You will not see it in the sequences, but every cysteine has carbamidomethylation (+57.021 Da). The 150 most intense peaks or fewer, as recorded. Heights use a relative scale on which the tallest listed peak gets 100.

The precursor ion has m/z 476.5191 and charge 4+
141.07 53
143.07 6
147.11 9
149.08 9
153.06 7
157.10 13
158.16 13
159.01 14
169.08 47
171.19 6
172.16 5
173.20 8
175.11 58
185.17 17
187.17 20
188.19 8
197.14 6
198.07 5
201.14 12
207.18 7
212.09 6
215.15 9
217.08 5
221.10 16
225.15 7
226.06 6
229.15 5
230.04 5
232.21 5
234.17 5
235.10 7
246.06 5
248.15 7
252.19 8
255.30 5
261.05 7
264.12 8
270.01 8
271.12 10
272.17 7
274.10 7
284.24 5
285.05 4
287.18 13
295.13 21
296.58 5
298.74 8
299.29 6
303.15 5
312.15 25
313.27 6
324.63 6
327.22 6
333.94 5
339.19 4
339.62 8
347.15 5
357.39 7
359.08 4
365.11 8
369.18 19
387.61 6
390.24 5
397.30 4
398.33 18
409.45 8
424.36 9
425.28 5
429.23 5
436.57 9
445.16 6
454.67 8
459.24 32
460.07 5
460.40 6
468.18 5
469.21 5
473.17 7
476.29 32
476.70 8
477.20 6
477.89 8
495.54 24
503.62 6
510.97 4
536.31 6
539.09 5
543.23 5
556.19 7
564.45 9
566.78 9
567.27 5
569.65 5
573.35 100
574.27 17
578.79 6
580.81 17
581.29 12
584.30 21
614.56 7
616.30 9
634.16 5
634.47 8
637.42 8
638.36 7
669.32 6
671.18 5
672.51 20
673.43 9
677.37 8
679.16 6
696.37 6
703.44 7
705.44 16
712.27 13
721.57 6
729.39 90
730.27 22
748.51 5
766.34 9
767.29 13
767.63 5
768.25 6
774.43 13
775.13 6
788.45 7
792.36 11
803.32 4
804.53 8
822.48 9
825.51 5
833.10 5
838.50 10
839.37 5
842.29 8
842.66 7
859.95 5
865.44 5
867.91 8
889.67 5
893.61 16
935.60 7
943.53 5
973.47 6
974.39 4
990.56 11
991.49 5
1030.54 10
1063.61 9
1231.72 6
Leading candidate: APAGIRPPLSTLGVNFHR, 99%
Mods: none; Molecular formula: C86H139N27O22; Monoisotopic mass: 1902.0588 Da; Error: -6.0 ppm; Explained intensity: 33%; Bond coverage: 9 of 17; Protein match: 4-hydroxy-tetrahydrodipicolinate synthase (AB1Y20_006265, A0AB34J250); Location: 303-320; Species: Prymnesium parvum; Neutral mass: 1902.047 Da; Residues whose order the peaks leave open: A1-P2, A3-R6, P7-L9, S10-L12
Ions assigned: 141.07 -> a2, 169.08 -> b2, 175.11 -> y1, 212.09 -> a3, 287.18 -> y4^2, 295.13 -> y2-17, 312.15 -> y2, 459.24 -> y3, 460.07 -> y3 isotope, 573.35 -> y4, 574.27 -> y4 isotope, 616.30 -> b13^2, 669.32 -> y12^2, 729.39 -> y6, 730.27 -> y6 isotope, 867.91 -> y16^2, 1030.54 -> y9, 1231.72 -> b13

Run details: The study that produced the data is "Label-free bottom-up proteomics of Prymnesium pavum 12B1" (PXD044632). Sample source (organism): Prymnesium parvum. Recorded for this sample: strain: 12B1; material: lyophilized cell pellet; extract: tryptic peptides (urea/SDS lysate). Digest: trypsin. Acquisition: HCD on Orbitrap Fusion. MS2 resolution: low (0.5 m/z tolerance).